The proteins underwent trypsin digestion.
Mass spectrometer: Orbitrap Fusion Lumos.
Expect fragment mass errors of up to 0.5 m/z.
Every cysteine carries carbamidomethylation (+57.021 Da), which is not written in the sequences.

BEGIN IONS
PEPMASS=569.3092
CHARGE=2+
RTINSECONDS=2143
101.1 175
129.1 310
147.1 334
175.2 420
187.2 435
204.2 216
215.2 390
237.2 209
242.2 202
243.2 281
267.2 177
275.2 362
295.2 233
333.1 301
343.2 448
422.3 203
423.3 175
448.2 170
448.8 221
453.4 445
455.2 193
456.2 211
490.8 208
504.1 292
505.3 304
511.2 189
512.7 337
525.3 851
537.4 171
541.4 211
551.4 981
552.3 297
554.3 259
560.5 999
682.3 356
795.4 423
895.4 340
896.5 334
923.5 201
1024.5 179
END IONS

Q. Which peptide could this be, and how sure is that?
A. TLQIQGHQGR (confidence 99%)

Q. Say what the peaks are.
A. 175.2 [y1]; 187.2 [a2]; 215.2 [b2]; 343.2 [b3]; 456.2 [b4]; 537.4 [y5-NH3]; 554.3 [y5]; 560.5 [prec-H2O(2+)]; 682.3 [y6]; 795.4 [y7]; 923.5 [y8]

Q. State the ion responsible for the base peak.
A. That peak, m/z 560.5, is prec-H2O(2+): the whole peptide after loss of water.

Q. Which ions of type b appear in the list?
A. b2, b3 and b4.

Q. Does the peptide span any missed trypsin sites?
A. None were missed.

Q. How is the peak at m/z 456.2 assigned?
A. Ion: b4. m/z: 456.2. Corresponds to the first 4 residues (TLQI), charge 1+.